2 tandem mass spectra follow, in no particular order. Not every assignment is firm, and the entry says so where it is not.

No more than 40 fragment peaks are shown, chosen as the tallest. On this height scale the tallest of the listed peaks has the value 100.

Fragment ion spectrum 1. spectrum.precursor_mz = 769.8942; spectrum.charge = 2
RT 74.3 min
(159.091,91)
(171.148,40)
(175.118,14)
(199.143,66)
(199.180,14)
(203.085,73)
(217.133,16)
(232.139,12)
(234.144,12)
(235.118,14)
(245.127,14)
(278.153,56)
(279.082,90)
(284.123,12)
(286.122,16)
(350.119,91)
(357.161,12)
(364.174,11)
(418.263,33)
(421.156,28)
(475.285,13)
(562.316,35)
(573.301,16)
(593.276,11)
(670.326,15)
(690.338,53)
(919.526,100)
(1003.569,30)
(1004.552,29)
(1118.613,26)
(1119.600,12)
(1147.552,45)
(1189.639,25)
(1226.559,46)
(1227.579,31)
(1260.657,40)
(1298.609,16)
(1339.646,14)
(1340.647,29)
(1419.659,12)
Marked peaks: {"234.144": "y2", "418.263": "y4", "475.285": "y5", "562.316": "y6", "919.526": "y9", "1118.613": "y11", "279.082": "b2", "350.119": "b3", "421.156": "b4", "286.122": "b3-CH4SO", "573.301": "internal-PFISGA"}
Proposed peptide: M(ox)MAAAQPFISGAISK (55%); else MM(ox)AAAQPFISGAISK (35%)
Too few site-determining ions to place the modification firmly.

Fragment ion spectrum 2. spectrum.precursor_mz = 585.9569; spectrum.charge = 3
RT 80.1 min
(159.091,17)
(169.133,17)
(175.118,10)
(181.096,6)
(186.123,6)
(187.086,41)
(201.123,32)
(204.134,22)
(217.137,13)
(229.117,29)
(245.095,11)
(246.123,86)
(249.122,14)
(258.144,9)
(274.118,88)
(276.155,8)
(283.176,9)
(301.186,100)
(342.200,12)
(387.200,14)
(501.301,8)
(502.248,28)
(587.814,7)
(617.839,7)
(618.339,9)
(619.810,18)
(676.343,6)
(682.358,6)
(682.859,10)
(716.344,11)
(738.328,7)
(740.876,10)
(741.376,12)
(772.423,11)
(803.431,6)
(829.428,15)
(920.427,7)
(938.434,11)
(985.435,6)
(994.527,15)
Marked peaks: {"204.134": "y2", "301.186": "y3", "501.301": "y5", "994.527": "y9", "619.810": "y11++", "274.118": "b2", "387.200": "b3", "186.123": "y2-H2O", "283.176": "y3-H2O", "587.814": "y11-CH4SO++", "246.123": "a2", "201.123": "internal-SL", "229.117": "internal-LD", "245.095": "internal-PM(ox)", "159.091": "imm W"}
Proposed peptide: SWLMPM(ox)HQLDSLPGK (70%)

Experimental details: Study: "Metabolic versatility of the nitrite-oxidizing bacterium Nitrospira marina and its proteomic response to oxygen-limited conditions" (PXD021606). Source organism: Nitrospira marina Nb-295. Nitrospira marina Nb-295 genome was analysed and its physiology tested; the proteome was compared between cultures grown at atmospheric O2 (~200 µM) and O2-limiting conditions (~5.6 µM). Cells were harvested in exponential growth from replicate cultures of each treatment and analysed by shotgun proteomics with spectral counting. The sample: strain: Nb-295; material: cells. Digestion: trypsin. Spectra from Q Exactive.